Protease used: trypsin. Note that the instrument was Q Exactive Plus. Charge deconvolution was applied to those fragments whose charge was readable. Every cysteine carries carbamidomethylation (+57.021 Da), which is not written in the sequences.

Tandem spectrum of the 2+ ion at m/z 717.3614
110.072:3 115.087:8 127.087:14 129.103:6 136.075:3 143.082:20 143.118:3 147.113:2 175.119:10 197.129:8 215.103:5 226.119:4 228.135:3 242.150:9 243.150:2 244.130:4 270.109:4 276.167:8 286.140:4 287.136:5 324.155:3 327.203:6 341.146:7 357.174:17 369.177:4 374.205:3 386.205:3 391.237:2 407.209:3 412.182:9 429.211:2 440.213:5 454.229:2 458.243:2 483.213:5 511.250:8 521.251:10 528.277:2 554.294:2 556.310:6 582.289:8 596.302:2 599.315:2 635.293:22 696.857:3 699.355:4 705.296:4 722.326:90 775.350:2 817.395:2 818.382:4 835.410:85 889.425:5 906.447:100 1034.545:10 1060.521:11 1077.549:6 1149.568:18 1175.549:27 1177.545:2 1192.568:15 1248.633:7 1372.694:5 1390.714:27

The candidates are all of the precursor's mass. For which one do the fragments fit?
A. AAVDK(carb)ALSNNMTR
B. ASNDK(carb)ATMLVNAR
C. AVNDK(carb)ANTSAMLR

Answer: A
Totals of matched b and y ions: 15 for A, 1 for B and 4 for C.

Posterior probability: 0.90
Peak identities: y1 175.119, y2 276.167, y3 407.209, y4 521.251, y5 635.293, y6 722.326, y7 835.410, y8 906.447, y9 1077.549, y10 1192.568, b2 143.082, b3 242.150, b4 357.174, b5 528.277, b6 599.315, y6-NH3 705.296, y7-H2O 817.395, y7-NH3 818.382, y8-NH3 889.425, y9-NH3 1060.521, y10-NH3 1175.549, b5-NH3 511.250, b6-NH3 582.289, a2 115.087, VD internal 215.103, AVD internal 286.140, DK(carb) internal 287.136, VDK(carb) internal 386.205, LSNN internal 429.211